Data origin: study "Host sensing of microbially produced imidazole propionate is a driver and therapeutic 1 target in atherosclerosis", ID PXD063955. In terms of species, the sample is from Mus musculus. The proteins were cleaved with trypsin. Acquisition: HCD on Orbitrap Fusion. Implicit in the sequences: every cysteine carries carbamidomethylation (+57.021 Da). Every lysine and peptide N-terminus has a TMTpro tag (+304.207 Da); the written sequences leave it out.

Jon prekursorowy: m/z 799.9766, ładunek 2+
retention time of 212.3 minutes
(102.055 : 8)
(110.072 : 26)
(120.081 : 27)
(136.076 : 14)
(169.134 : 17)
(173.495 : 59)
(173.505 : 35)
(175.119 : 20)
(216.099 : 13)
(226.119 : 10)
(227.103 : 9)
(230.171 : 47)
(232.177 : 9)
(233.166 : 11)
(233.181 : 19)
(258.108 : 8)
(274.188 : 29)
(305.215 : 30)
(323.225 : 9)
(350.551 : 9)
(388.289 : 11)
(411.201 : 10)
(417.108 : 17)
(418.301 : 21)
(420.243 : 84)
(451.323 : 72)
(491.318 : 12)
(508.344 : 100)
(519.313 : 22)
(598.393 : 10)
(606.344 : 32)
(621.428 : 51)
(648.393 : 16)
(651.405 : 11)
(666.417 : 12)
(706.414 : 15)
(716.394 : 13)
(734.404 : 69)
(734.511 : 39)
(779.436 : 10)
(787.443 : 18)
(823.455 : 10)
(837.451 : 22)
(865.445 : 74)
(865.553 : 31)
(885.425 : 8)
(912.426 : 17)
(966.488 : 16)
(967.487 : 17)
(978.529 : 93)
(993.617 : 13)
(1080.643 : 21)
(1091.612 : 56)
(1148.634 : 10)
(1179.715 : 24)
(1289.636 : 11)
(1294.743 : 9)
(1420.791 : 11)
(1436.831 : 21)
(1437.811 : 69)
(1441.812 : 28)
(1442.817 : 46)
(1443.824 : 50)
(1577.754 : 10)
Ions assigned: 216.10: internal SQ | 305.22: whole tag | 420.24: b(1) | 451.32: y(1) | 491.32: a(2) | 508.34: y(2) | 519.31: b(2) | 606.34: b(3) | 621.43: y(3) | 706.41: a(4) | 716.39: b(4)-H2O | 734.40: b(4) | 734.51: y(4) | 837.45: a(5) | 865.45: b(5) | 865.55: y(5) | 978.53: b(6) | 993.62: y(6) | 1080.64: y(7) | 1091.61: b(7) | 1148.63: b(8) | 1179.72: y(8)
Rank 1: DVSQMLLGK (0.99)
PTMs: only the fixed ones
Chemical formula: C58[13C]14H125N13[15N]4O20S
Explained intensity: 52%
Backbone bonds with an ion: 8 of 8
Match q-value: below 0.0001
Species: Mus musculus
Neutral mass: 1597.939 Da
Order not shown by the fragments: none